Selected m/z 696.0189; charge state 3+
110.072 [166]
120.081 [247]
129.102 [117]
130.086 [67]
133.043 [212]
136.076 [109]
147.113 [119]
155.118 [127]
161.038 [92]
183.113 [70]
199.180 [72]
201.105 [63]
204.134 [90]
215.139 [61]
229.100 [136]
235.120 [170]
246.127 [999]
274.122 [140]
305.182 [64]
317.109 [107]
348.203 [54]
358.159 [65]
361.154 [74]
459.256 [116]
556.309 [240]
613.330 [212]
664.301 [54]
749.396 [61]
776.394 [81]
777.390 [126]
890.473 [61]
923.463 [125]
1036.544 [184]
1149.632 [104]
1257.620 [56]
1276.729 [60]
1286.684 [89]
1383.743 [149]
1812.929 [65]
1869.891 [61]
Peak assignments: H immonium = 110.072, F immonium = 120.081, y1-H2O = 129.102, y1-NH3 = 130.086, a1 = 133.043, Y immonium = 136.076, y1 = 147.113, y2 = 204.134, internal PH = 235.120, a2 = 246.127, b2 = 274.122, y3 = 305.182, internal SGGD = 317.109, internal LPH = 348.203, b3 = 361.154, y5 = 459.256, y6 = 556.309, y7 = 613.330, y8 = 776.394, y9 = 923.463, y10 = 1036.544, y11 = 1149.632, y12 = 1286.684, y13 = 1383.743, y18 = 1812.929
Top candidate: C(+57.02)LSGGDLPHLLFYGPPGTGK 99%
Formula: C95H144N24O27S
Monoisotopic mass: 2085.0353 Da
Explained intensity: 78%
Bond coverage: 14 of 19
Species: Spodoptera frugiperda
Cleavage: one end was not made by the enzyme

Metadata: The study covers Spodoptera frugiperda and Trichoplusia ni. Experimental condition: strain: Sf21; material: cells; extract: tryptic peptides, high pH reversed-phase prefractionated; method: MaxQuant Andromeda peak list, HCD FTMS. Digestion protease: trypsin. Charge deconvolution was applied to those fragments whose charge was readable.